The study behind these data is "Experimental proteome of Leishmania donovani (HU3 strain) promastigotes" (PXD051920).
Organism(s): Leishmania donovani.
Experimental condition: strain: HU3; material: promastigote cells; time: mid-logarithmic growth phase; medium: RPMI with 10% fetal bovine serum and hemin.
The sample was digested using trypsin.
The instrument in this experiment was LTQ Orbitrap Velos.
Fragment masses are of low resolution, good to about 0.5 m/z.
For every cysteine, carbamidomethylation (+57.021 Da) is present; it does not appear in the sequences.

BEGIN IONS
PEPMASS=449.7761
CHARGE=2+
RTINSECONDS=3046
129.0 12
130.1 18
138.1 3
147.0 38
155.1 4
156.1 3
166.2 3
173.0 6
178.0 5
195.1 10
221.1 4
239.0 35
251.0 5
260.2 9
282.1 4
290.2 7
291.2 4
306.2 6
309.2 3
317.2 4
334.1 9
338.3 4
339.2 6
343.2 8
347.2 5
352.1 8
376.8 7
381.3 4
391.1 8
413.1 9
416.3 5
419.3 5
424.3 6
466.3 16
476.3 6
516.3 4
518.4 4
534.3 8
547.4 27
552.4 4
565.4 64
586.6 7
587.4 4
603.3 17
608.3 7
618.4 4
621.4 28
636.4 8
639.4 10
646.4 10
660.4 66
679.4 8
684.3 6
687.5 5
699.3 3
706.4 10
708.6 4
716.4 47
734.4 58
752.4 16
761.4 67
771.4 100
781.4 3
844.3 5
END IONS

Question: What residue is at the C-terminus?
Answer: That is lysine (K).

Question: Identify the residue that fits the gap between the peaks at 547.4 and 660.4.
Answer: It works out to 113.0, which fits leucine or isoleucine (L/I) (residue mass 113.1).

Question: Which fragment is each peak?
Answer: 129.0 y(1)-H2O, 130.1 y(1)-NH3, 147.0 y(1), 221.1 b(2)-H2O, 239.0 b(2), 260.2 y(2), 334.1 b(3)-H2O, 347.2 y(3), 352.1 b(3), 416.3 y(4)-H2O, 534.3 b(5)-H2O, 547.4 y(5), 552.4 b(5), 621.4 b(6)-H2O, 639.4 b(6), 660.4 y(6), 734.4 b(7)-H2O, 752.4 b(7), 761.4 y(7)

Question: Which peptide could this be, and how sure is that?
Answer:
- HTILSSIK 99%

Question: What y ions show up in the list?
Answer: y1, y2, y3, y5, y6 and y7.